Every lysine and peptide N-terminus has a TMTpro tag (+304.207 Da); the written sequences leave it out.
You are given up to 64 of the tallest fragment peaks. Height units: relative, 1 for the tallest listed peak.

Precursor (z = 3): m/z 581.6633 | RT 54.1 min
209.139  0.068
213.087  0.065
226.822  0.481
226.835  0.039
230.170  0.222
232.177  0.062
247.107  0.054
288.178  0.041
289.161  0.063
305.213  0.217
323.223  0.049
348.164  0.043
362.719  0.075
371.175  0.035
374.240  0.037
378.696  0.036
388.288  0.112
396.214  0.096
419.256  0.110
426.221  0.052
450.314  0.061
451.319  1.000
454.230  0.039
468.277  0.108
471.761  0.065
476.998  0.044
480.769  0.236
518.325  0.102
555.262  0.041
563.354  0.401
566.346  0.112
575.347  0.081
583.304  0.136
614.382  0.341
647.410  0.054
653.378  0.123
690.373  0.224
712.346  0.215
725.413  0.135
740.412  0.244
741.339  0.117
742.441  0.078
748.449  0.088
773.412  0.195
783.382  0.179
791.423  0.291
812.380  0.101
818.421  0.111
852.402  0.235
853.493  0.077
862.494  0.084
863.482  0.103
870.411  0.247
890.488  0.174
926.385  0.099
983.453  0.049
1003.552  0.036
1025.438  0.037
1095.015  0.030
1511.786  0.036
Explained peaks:
- y1, 451.32
- y2, 566.35
- y3, 653.38
- y4, 740.41
- y5, 853.49
- b1, 419.26
- b2, 518.33
- b3, 575.35
- b4, 690.37
- b5, 791.42
- b6, 890.49
- b5-H2O, 773.41
- a6, 862.49
- whole tag, 305.21
Proposed peptide: NVGDTVISSDK (uncertain); alternatively NVGDTVLSSDK (uncertain)
I/L variants: identical fragment masses.
Precursor neutral mass: 1741.968 Da

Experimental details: Cleaved with trypsin. Spectra from Orbitrap Fusion Lumos.